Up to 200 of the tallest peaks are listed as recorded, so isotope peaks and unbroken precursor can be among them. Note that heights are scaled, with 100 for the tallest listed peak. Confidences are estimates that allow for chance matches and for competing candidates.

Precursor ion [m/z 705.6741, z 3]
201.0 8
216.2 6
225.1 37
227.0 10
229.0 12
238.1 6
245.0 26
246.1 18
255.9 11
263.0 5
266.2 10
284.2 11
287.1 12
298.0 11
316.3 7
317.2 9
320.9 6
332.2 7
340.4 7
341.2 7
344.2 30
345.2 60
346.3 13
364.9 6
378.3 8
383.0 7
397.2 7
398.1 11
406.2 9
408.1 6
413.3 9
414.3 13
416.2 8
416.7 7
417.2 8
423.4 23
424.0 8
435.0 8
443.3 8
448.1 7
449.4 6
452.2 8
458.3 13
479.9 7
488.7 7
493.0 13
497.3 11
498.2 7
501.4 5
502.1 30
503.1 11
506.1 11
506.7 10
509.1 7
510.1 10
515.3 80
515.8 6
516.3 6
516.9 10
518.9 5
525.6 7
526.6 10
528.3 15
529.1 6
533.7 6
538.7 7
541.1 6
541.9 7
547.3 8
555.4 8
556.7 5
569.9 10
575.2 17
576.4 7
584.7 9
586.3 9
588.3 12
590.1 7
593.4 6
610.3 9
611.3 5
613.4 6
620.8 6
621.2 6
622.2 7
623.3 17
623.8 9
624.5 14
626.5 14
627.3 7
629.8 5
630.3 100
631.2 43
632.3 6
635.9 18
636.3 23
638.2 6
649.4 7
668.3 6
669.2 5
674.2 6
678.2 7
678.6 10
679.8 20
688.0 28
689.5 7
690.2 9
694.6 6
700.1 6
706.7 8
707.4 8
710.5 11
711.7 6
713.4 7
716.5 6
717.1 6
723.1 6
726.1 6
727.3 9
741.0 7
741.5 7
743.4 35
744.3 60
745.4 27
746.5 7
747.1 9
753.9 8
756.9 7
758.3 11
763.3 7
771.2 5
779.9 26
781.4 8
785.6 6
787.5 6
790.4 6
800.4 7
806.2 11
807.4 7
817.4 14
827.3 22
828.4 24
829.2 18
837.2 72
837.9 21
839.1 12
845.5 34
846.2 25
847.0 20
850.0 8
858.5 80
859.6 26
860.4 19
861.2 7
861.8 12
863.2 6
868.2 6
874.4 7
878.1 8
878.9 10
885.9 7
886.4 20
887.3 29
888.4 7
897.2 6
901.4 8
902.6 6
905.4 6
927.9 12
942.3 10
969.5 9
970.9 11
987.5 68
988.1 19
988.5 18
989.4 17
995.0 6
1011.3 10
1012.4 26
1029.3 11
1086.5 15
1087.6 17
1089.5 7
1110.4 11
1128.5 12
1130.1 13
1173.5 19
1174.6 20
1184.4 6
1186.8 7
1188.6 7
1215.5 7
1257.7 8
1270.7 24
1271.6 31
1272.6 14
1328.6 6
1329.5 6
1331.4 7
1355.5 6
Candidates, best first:
1. SHNYQNTPSVEDLDGLVAR (99%)
Mods: none
Molecular formula: C89H139N27O33
Calculated mass: 2114.0029 Da
Mass error: -1.1 ppm
Share of listed intensity explained: 31%
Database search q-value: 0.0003
Measured neutral mass: 2114.000 Da
Order not fixed by the main ion series: S1-H2, N3-Y4, Q5-N6, P8-S9, D12-D14
Marked peaks: 225.1 (b2), 246.1 (y2), 345.2 (y3), 423.4 (b7^2+), 458.3 (y4), 497.3 (y5-18), 502.1 (b4), 503.1 (b4 13C), 515.3 (y5), 630.3 (b5 or y6), 636.3 (y12^2+), 727.3 (b6-17), 744.3 (b6), 745.4 (b6 13C), 807.4 (y15^2+), 817.4 (a7), 828.4 (b7-17), 845.5 (b7), 858.5 (y8), 859.6 (y8 13C), 970.9 (b18^2+), 987.5 (y9), 1086.5 (y10), 1128.5 (b10), 1270.7 (y12)

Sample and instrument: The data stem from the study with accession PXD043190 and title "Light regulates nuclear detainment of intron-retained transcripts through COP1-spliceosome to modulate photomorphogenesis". The specimen is from Arabidopsis thaliana. Sample conditions: genotype: DCS5 overexpression (YFP tag); treatment: immunoprecipitation bait DCS5 (YFP tag). The proteins underwent trypsin digestion. The spectra come from Orbitrap Fusion, and fragmentation was by HCD. The fragment scans are low resolution (about ±0.5 m/z).